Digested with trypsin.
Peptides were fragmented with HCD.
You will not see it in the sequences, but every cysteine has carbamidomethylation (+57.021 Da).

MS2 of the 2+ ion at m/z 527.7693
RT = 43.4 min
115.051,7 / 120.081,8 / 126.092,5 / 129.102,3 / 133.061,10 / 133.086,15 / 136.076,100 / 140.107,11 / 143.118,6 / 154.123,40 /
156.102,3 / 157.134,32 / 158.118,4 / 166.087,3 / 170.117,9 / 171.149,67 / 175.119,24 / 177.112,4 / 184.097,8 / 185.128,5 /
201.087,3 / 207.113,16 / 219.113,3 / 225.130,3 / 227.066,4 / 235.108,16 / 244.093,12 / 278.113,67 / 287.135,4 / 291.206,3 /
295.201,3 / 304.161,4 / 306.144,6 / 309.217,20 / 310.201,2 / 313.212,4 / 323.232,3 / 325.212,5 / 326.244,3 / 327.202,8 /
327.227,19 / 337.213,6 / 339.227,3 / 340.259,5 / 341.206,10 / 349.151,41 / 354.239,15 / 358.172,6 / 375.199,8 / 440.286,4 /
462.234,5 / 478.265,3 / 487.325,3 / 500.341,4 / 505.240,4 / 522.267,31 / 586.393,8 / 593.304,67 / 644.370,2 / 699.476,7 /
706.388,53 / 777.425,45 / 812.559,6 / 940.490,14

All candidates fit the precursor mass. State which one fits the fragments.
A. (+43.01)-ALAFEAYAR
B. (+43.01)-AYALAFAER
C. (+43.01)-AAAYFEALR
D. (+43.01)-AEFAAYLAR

B, which is (+43.01)-AYALAFAER. The matched b and y ions number 3 for A, 12 for B, 3 for C and 4 for D.

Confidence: 90%
Annotated peaks:
175.12: y1
304.16: y2
375.20: y3
522.27: y4
593.30: y5
706.39: y6
777.43: y7
940.49: y8
115.05: b1
278.11: b2
349.15: b3
462.23: b4
287.14: y2-NH3
358.17: y3-NH3
505.24: y4-NH3
157.13: internal AL-CO
185.13: internal AL
201.09: internal AE
207.11: internal YA-CO
219.11: internal AF
235.11: internal YA
120.08: immonium F
136.08: immonium Y